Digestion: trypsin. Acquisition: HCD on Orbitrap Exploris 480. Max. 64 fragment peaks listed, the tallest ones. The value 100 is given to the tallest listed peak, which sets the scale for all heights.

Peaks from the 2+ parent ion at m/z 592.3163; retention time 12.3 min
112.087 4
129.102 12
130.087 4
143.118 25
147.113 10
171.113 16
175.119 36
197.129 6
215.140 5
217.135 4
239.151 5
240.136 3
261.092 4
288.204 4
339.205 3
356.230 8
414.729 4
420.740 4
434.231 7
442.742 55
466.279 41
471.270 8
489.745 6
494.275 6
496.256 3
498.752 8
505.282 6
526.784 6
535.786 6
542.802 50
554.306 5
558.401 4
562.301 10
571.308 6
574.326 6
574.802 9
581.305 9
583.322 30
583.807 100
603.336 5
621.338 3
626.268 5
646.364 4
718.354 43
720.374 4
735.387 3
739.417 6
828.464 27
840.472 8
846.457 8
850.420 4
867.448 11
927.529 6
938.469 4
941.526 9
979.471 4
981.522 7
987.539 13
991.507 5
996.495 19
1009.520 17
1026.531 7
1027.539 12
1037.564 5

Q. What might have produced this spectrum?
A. AVEFRDKYR (confidence 0.98)

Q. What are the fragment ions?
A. immonium R-NH3 112.087 | a2 143.118 | b2 171.113 | y1 175.119 | b7-H2O^2 414.729 | y6-NH3^2 434.231 | y6^2 442.742 | y3 466.279 | b8-H2O^2 496.256 | y7-NH3^2 498.752 | y4 581.305 | precursor-NH3^2 583.807 | b6 718.354 | y5-NH3 720.374 | b7 846.457 | y6-NH3 867.448 | a8 981.522 | b8-H2O 991.507 | y7-NH3 996.495 | b8 1009.520

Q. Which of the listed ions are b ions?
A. b2, b6, b7 and b8.

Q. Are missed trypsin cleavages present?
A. The count is 2, after R5 and K7.

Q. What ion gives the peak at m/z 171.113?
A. It is b2 at m/z 171.113: the first 2 residues (AV), charge 1+.